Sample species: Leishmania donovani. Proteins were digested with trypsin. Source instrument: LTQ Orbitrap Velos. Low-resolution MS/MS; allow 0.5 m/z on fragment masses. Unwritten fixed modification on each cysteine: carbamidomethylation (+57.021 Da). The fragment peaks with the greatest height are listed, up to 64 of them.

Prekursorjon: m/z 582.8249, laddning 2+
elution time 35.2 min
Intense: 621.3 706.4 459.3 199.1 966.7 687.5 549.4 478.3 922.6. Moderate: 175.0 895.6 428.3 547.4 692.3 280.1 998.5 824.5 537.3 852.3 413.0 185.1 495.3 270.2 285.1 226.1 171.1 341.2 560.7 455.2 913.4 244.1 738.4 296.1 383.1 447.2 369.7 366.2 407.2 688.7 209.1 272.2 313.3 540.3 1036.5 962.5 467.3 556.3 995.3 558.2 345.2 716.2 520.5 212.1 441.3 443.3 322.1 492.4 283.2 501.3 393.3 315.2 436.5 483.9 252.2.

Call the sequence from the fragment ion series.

The precursor at m/z 582.8249 with charge 2+ has a neutral mass of 1163.635 Da.

y ions: C-terminus first, starting mass water plus a proton (19.018):
y2 244.1: +225.1 = a mass that would fit K/Q + P
y3 345.2: +101.1 = T
y4 459.3: +114.1 = N
y6 687.5: +228.2 = a mass that would fit D + L/I, or E + V, or M + P, or N + N
y7 824.5: +137.0 = H
y8 895.6: +71.1 = A
y9 966.7: +71.1 = A
The gap from the last y ion to the whole peptide (MH+) is 197.9, which corresponds to a mass that would fit P + T, or V + V

Take a proton (1.007) as the start and read the b series from the N-terminus:
b2 199.1: +198.1 = a mass that would fit P + T, or V + V
b3 270.2: +71.1 = A
b4 341.2: +71.0 = A
b5 478.3: +137.1 = H
b7 706.4: +228.1 = a mass that would fit D + L/I, or E + V, or M + P, or N + N

These steps get as far as <198.1>AAH<228.1>NT<225.1>, leaving the gaps open.

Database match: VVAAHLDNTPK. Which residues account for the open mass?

198.1 Da is VV, whose residues add up to 198.137.
228.1 Da is LD, whose residues add up to 228.111.
225.1 Da is PK, whose residues add up to 225.148.
The peptide's calculated mass is 1163.630 Da.

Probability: 99%
Fragment ions: 706.4 [b7], 459.3 [y4], 199.1 [b2], 966.7 [y9], 687.5 [y6], 478.3 [b5], 895.6 [y8], 824.5 [y7], 413.0 [y7^2+], 270.2 [b3], 226.1 [y2-H2O], 341.2 [b4], 244.1 [y2], 313.3 [a4], 556.3 [y5-H2O], 345.2 [y3], 483.9 [y9^2+], 252.2 [b3-H2O]